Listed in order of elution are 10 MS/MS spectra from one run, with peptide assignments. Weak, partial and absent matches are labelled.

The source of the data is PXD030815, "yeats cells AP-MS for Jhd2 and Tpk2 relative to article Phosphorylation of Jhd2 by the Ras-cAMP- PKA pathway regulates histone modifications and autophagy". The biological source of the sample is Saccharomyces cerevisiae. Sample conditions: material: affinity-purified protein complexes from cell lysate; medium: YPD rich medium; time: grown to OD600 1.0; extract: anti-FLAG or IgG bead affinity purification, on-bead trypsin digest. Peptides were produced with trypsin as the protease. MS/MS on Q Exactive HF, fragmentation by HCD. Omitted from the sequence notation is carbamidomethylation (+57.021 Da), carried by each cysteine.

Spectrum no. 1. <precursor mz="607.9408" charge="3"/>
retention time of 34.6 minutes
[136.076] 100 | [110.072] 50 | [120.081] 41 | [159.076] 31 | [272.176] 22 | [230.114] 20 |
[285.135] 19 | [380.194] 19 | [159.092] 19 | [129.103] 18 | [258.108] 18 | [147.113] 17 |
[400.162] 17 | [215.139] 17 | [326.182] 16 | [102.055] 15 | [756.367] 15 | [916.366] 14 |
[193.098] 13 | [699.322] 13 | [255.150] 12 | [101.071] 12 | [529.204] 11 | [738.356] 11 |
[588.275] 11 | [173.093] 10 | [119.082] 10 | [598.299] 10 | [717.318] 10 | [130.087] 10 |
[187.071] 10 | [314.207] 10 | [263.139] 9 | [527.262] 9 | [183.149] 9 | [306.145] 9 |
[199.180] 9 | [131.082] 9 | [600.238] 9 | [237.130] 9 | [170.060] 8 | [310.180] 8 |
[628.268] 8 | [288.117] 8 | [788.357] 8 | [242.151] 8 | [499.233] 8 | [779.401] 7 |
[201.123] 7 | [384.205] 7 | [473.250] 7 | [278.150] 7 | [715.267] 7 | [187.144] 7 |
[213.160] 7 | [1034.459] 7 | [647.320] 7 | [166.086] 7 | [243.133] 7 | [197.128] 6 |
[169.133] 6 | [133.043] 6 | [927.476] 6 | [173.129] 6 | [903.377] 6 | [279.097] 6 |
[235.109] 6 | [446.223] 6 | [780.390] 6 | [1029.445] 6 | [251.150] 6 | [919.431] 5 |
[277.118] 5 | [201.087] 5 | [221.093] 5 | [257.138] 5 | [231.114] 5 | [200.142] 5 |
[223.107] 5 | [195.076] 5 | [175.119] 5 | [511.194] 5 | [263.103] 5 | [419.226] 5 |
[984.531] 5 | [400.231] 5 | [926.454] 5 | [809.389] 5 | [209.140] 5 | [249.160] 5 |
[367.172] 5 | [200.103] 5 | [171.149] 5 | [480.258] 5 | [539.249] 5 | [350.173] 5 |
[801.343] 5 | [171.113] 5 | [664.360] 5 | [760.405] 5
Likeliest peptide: LEHFATGYDAEDFHVA
Reliability: 0.99
PTMs: none; Precursor mass error: -0.0 ppm; Protein: DNA-directed RNA polymerase I subunit RPA34 (RPA34, P47006); Neutral mass: 1820.801 Da; Stretches of unproven order: L1-E2, H14-A16
Identified fragments: y(3) 326.182, y(4) 473.250, y(4) 2+ 237.130, y(5) 588.275, y(6) 717.318, y(7) 788.357, y(8) 903.377, b(2) 243.133, b(3) 380.194, b(4) 527.262, b(5) 598.299, b(6) 2+ 350.173, b(7) 756.367, b(8) 919.431, b(9) 1034.459, y(2)-H2O 171.113, b(7)-H2O 738.356, a(2) 215.139, int(ATG) 230.114, int(FHV) 384.205, int(DFH) 400.162, int(DFHV) 499.233, int(EDFH) 529.204, imm E 102.055, imm H 110.072, imm F 120.081, imm Y 136.076

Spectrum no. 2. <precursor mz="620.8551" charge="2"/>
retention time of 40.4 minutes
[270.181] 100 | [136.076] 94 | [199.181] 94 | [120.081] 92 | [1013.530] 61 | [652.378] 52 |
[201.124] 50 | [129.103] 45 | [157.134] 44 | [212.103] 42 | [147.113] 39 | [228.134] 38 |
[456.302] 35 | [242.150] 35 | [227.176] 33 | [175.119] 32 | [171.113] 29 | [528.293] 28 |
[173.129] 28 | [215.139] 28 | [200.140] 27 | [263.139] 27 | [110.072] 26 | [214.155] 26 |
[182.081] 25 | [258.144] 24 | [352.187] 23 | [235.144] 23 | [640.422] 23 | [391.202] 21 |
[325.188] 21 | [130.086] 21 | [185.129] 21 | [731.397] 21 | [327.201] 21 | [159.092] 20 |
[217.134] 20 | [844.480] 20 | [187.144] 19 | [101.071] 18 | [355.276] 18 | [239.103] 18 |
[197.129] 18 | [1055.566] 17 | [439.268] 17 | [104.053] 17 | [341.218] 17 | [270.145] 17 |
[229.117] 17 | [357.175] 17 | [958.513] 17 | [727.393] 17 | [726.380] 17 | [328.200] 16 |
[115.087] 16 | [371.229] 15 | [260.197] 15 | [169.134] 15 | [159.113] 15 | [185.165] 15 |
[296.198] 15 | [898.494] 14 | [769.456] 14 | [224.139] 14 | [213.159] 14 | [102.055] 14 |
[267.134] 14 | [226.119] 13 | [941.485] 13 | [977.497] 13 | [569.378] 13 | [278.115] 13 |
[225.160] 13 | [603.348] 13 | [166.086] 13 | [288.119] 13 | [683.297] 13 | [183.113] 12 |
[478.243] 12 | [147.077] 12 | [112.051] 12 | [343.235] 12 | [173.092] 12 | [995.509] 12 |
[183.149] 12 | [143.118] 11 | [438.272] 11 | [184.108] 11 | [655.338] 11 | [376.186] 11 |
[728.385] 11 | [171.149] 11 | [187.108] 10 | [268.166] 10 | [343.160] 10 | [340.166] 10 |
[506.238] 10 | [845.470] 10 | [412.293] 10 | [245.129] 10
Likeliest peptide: ALPNIENDIIK as its M+1 isotope
Reliability: 0.80
Neutral mass: 1239.696 Da (M+1 peak)
Identified fragments: y(1) 147.113, y(2) 260.197, y(6) 731.397, y(7) 844.480, y(8) 958.513, y(9) 1055.566, y(9) 2+ 528.293, b(2) 185.129, y(1)-H2O 129.103, y(1)-NH3 130.086, y(8)-NH3 941.485, a(2) 157.134, imm E 102.055

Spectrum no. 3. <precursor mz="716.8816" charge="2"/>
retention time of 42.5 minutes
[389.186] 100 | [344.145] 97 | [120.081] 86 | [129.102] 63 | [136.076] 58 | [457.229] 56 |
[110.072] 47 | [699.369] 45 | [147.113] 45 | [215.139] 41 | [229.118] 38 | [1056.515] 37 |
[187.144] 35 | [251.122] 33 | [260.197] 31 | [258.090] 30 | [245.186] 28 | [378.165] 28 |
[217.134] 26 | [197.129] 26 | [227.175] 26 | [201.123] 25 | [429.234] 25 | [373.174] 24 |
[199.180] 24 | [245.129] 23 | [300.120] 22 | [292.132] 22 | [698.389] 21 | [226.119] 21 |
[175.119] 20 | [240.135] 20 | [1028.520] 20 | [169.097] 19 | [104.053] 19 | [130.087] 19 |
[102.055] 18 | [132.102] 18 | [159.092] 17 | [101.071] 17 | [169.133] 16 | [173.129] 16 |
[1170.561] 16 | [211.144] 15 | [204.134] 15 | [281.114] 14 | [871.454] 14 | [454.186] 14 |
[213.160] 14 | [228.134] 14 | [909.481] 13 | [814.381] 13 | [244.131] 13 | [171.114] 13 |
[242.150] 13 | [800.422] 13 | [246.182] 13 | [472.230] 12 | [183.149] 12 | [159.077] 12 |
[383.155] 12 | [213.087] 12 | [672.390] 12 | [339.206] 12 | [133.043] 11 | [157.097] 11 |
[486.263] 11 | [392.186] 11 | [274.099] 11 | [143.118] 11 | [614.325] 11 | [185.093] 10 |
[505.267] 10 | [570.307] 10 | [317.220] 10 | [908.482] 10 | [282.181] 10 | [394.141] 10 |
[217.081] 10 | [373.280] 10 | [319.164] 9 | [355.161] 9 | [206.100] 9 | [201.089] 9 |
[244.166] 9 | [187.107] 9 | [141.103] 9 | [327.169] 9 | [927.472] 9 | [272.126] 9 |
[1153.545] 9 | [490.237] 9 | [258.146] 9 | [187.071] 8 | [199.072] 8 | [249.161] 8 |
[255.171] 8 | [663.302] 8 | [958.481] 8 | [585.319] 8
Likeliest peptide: DKEIQSVASETLI
Reliability: 0.90
PTMs: none; Precursor mass error: +2.1 ppm; Protein: Elongation factor 3A (YEF3, P16521); Neutral mass: 1431.749 Da; Stretches of unproven order: D1-K2, S6-V7, E10-T11
Identified fragments: y(1) 132.102, y(2) 245.186, b(2) 244.131, b(3) 373.174, b(4) 486.263, b(5) 614.325, b(7) 800.422, b(8) 871.454, b(9) 958.481, y(2)-H2O 227.175, b(2)-H2O 226.119, b(3)-H2O 355.161, b(11)-H2O 1170.561, imm Q 101.071, imm E 102.055

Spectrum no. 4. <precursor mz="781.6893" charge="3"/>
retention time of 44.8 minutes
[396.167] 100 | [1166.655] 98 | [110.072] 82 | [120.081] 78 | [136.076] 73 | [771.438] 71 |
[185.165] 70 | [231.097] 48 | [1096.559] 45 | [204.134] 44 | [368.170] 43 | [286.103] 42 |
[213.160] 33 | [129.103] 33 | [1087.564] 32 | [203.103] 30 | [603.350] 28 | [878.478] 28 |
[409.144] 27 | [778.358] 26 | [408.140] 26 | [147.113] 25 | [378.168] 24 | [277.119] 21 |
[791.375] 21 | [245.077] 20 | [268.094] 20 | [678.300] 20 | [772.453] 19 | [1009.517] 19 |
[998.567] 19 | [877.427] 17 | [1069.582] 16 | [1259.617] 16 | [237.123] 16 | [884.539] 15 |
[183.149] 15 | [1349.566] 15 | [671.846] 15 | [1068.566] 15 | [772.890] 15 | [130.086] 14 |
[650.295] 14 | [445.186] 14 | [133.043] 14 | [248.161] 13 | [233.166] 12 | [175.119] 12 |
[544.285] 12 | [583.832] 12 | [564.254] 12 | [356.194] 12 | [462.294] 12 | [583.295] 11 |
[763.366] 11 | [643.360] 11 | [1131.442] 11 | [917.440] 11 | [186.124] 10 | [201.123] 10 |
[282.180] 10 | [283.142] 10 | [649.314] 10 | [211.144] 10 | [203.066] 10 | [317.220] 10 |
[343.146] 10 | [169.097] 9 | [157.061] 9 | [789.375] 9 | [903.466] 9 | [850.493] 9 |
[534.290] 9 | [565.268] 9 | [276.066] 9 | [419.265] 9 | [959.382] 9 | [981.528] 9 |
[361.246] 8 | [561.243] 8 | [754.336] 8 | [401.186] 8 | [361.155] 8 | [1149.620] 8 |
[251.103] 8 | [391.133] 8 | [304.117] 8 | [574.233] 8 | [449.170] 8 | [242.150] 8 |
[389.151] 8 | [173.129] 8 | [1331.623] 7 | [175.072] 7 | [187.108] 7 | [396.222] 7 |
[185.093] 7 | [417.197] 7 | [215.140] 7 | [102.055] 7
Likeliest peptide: TEFLCSLCDEPLVEDDSGKK as its M+1 isotope
Reliability: 0.95
PTMs: only the fixed ones; Protein: Transcription initiation factor IIE subunit alpha (TFA1, P36100); Neutral mass: 2342.046 Da (M+1 peak); Stretches of unproven order: T1-E2, L4-C8, D9-E10, P11-L12, S17-K19
Identified fragments: y(1) 147.113, y(4) 419.265, y(5) 534.290, y(6) 649.314, y(7) 778.358, y(8) 877.427, y(10) 1087.564, y(10) 2+ 544.285, y(12) 1331.623, b(2) 231.097, b(3) 378.168, y(1)-H2O 129.103, y(1)-NH3 130.086, a(2) 203.103, imm E 102.055, imm F 120.081, imm C(cam) 133.043

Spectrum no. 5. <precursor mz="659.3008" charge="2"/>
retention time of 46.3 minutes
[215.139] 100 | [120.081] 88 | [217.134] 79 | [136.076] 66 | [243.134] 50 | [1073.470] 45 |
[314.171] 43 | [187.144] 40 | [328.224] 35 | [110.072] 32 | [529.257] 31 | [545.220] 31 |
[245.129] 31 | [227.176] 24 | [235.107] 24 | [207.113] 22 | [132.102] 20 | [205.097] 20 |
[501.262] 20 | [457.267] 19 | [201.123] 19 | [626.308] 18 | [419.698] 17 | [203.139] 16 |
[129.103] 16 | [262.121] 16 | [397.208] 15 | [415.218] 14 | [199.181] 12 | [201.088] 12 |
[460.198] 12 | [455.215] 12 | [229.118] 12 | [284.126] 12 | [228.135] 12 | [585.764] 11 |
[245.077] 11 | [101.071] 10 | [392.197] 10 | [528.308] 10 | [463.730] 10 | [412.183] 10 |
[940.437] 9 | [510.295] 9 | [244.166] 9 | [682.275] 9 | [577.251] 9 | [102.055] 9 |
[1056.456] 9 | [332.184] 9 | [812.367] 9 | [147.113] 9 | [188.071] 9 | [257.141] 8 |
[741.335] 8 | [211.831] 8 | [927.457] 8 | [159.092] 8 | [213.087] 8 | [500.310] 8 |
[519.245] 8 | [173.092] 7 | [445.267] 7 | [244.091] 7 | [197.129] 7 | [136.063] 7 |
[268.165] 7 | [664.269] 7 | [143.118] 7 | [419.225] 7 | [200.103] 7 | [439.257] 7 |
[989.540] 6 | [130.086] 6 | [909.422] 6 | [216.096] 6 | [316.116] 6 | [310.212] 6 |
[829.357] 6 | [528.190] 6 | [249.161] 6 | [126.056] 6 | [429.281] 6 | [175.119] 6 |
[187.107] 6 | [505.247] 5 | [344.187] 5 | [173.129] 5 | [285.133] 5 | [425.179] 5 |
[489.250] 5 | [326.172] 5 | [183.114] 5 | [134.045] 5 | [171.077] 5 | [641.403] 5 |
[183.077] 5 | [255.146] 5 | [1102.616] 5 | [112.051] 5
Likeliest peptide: FPPFFHPDAQD
Reliability: 0.99
PTMs: none; Precursor mass error: +3.4 ppm; Protein: cAMP-dependent protein kinase type 3 (TPK3, P05986); Neutral mass: 1316.587 Da; Stretches of unproven order: P3-F4, P7-Q10
Identified fragments: y(1) 134.045, y(5) 545.220, y(6) 682.275, y(9) 1073.470, y(10) 2+ 585.764, b(2) 245.129, b(4) 489.250, y(2)-H2O 244.091, y(2)-NH3 245.077, y(3)-NH3 316.116, y(5)-NH3 528.190, y(6)-H2O 664.269, y(10)-NH3 2+ 577.251, a(2) 217.134, int(PDA) 284.126, int(PFF) 392.197, int(PDAQ) 412.183, int(PFFH) 529.257, int(PPFFH) 626.308, int(PFFHPD) 741.335, imm Q 101.071, imm H 110.072, imm F 120.081

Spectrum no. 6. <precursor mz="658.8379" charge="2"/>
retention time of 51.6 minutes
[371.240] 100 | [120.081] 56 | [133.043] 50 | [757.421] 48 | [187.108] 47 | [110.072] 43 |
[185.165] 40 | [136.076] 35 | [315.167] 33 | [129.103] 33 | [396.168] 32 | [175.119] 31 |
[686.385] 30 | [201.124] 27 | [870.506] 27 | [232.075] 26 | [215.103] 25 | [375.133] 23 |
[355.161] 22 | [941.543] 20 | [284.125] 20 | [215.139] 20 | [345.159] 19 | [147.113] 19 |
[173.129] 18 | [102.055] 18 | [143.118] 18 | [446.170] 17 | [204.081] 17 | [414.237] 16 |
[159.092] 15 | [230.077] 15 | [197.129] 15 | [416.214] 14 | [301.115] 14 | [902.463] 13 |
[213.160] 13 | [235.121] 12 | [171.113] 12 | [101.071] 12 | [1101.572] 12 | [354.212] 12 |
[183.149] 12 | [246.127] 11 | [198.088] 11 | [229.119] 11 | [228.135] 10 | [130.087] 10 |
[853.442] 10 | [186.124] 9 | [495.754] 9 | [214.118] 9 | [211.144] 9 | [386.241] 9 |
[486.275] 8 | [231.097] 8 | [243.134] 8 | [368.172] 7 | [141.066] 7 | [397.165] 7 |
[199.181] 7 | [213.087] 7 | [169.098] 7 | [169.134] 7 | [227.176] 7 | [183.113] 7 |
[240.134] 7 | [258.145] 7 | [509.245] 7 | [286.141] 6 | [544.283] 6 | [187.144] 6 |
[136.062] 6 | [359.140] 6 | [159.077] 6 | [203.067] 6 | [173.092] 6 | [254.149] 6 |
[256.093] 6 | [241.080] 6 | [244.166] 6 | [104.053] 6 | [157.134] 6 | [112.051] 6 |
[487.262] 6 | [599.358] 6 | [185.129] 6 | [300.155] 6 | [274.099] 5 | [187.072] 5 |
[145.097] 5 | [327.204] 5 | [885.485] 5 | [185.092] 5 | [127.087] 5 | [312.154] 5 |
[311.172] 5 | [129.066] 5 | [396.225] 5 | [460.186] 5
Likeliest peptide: DVCALASLDPVR as its M+1 isotope
Reliability: 0.99
PTMs: only the fixed ones; Protein: Proteasome activator BLM10 (BLM10, P43583); Neutral mass: 1315.661 Da (M+1 peak); Stretches of unproven order: D1-V2, L8-D9, P10-V11
Identified fragments: y(1) 175.119, y(3) 371.240, y(5) 599.358, y(6) 686.385, y(7) 757.421, y(8) 870.506, y(9) 941.543, y(10) 1101.572, b(2) 215.103, b(3) 375.133, b(4) 446.170, y(3)-NH3 354.212, a(2) 187.108, int(DPV) 312.154, int(CAL) 345.159, imm C(cam) 133.043

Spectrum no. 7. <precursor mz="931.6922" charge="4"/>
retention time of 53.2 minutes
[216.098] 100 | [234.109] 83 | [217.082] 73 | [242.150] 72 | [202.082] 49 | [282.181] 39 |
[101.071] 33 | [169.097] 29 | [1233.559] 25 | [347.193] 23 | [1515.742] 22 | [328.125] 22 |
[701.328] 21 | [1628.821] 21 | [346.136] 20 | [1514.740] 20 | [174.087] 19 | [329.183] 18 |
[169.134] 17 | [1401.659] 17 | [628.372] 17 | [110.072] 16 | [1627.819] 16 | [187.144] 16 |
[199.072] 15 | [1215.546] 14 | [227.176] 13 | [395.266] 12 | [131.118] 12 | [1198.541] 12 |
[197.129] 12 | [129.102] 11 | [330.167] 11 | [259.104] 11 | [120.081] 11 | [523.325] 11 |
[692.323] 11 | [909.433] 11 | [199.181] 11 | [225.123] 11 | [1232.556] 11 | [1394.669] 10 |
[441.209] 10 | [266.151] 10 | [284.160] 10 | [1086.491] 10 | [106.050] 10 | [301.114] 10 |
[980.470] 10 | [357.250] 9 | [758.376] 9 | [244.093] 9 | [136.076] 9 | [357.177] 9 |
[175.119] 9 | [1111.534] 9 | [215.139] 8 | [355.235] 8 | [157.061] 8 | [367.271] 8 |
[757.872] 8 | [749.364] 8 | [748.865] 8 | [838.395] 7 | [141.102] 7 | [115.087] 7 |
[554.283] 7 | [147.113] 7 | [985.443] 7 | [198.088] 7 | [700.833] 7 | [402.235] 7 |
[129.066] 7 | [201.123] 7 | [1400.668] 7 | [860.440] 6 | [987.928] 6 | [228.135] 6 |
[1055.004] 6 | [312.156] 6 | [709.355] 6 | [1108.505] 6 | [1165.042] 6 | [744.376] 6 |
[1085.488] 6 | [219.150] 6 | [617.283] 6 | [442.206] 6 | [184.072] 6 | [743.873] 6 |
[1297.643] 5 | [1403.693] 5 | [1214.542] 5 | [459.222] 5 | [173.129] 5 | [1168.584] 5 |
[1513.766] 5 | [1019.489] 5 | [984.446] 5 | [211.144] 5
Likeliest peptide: KNEIGADTEAEEGEEDKEIQIPVSMAAEEEYLR as its M+1 isotope
Reliability: 0.90
PTMs: none; Protein: DNA polymerase alpha-binding protein (CTF4, Q01454); Neutral mass: 3722.740 Da (M+1 peak); Stretches of unproven order: K1-E18, I19-Q20, P22-V23, S24-M25, E29-L32
Identified fragments: y(1) 175.119, y(5) 709.355, y(6) 838.395, y(7) 909.433, y(8) 980.470, y(10) 1198.541, y(12) 1394.669, b(18) 2+ 987.928, b(20) 2+ 1108.505, b(21) 2+ 1165.042, y(5)-NH3 692.323, imm Q 101.071, imm Y 136.076

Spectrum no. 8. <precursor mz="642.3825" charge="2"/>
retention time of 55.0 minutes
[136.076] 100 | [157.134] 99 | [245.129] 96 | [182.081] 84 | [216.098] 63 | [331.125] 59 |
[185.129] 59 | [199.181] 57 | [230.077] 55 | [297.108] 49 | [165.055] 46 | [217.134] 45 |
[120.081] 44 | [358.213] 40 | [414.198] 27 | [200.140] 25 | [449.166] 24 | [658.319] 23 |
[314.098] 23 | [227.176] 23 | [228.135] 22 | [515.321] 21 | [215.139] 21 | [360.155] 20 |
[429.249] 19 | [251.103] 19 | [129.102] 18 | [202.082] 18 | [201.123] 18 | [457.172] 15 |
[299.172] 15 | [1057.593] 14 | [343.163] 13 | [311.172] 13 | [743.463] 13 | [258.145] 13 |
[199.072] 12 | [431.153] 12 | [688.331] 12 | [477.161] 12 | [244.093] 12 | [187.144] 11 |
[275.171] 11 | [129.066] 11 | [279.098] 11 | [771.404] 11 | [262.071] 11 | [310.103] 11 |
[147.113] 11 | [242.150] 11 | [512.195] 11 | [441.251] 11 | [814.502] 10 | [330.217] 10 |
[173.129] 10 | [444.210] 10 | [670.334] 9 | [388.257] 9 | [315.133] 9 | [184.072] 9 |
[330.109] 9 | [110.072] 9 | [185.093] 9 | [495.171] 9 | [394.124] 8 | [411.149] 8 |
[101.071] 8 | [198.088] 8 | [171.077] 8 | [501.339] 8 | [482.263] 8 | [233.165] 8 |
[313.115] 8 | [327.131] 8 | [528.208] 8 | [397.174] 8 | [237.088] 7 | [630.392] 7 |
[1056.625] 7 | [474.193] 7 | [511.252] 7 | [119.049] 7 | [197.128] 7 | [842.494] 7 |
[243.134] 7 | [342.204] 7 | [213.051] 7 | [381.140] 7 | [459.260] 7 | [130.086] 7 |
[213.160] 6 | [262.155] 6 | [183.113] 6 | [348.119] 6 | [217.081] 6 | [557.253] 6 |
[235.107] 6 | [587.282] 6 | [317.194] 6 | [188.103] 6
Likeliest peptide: LLDQALELIQK
Reliability: 0.90
PTMs: none; Precursor mass error: +0.6 ppm; Protein: T-complex protein 1 subunit epsilon (CCT5, P40413); Neutral mass: 1282.750 Da; Stretches of unproven order: none
Identified fragments: y(1) 147.113, y(2) 275.171, y(3) 388.257, y(4) 501.339, y(5) 630.392, y(6) 743.463, y(7) 814.502, y(9) 1057.593, b(2) 227.176, b(3) 342.204, y(1)-H2O 129.102, y(1)-NH3 130.086, y(2)-NH3 258.145, a(2) 199.181, imm Q 101.071

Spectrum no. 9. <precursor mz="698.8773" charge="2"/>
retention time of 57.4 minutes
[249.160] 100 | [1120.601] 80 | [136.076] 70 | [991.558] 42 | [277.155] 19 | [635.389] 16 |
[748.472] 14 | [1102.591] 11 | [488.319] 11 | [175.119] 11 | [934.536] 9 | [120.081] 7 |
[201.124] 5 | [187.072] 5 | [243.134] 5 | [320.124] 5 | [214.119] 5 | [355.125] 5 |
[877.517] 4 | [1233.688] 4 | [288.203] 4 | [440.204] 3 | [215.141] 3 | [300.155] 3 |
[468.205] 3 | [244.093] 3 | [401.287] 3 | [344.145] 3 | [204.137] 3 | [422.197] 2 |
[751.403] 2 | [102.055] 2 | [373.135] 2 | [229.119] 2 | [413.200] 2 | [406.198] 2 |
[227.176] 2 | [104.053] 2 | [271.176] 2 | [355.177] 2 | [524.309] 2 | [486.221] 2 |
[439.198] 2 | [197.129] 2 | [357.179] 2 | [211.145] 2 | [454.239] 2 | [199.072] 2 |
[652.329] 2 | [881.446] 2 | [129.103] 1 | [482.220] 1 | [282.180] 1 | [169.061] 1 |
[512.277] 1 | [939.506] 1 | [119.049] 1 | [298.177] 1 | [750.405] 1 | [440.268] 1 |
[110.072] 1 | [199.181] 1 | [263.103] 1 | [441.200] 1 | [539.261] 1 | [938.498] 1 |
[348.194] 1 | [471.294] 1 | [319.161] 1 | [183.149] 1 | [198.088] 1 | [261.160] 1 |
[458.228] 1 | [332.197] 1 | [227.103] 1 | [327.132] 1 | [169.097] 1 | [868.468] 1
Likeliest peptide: YIEGGELFSLLR
Reliability: 0.99
PTMs: none; Precursor mass error: +0.2 ppm; Neutral mass: 1395.740 Da; Stretches of unproven order: none
Identified fragments: y(1) 175.119, y(2) 288.203, y(3) 401.287, y(4) 488.319, y(5) 635.389, y(6) 748.472, y(7) 877.517, y(8) 934.536, y(9) 991.558, y(10) 1120.601, y(11) 1233.688, b(2) 277.155, b(3) 406.198, y(2)-NH3 271.176, y(4)-NH3 471.294, y(10)-H2O 1102.591, a(2) 249.160, int(EG-H2O) 169.061, int(EG) 187.072, int(LL-CO) 199.181, int(SL) 201.124, int(IE-CO) 215.141, int(LL) 227.176, int(IE) 243.134, int(EGG) 244.093, int(LF) 261.160, int(IEG) 300.155, int(LFS) 348.194, int(IEGG) 357.179, int(EGGE) 373.135, imm E 102.055, imm F 120.081, imm Y 136.076

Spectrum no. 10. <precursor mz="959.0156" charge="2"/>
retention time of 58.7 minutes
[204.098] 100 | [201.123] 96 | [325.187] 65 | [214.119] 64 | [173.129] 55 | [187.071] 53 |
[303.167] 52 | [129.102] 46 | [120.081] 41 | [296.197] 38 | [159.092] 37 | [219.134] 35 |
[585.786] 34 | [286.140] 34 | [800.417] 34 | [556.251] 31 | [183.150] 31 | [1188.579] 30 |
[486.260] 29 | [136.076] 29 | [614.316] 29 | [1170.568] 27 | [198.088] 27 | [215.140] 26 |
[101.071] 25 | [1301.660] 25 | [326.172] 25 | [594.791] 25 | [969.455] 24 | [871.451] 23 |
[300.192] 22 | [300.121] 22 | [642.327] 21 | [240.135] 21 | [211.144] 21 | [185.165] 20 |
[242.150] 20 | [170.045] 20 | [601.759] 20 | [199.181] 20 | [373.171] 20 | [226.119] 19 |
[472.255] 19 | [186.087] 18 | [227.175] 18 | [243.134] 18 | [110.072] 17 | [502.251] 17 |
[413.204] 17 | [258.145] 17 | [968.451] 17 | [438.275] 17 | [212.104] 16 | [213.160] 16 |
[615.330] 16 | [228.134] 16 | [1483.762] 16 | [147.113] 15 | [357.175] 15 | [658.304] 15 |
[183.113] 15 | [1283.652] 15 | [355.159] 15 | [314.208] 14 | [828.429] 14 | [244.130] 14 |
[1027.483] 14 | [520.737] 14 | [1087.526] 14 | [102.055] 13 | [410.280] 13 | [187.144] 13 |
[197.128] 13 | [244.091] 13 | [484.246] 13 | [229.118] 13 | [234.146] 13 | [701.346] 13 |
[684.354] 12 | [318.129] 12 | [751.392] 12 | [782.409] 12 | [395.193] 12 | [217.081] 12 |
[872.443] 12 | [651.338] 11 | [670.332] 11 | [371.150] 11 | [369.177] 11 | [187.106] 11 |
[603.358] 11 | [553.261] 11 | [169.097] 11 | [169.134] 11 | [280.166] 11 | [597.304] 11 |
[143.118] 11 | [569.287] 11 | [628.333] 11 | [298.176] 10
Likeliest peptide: DKEIQSVASETLISIVNA
Reliability: 0.99
PTMs: none; Precursor mass error: +3.3 ppm; Protein: Elongation factor 3A (YEF3, P16521); Neutral mass: 1916.017 Da; Stretches of unproven order: D1-K2, S9-E10, I13-S14, N17-A18
Identified fragments: y(2) 204.098, y(3) 303.167, b(2) 244.130, b(3) 373.171, b(4) 486.260, b(5) 614.316, b(6) 701.346, b(7) 800.417, b(8) 871.451, b(10) 1087.526, b(11) 1188.579, b(11) 2+ 594.791, b(12) 1301.660, b(12) 2+ 651.338, b(14) 2+ 751.392, y(2)-H2O 186.087, y(2)-NH3 187.071, y(3)-NH3 286.140, b(2)-H2O 226.119, b(3)-H2O 355.159, b(7)-H2O 782.409, b(11)-H2O 1170.568, b(11)-H2O 2+ 585.786, b(12)-H2O 1283.652, b(12)-H2O 2+ 642.327, b(14)-H2O 1483.762, int(SVA-H2O) 240.135, int(SVA) 258.145, int(LIS-H2O) 296.197, int(SET-H2O) 300.121, int(SIV) 300.192, int(LIS) 314.208, int(SET) 318.129, imm Q 101.071, imm E 102.055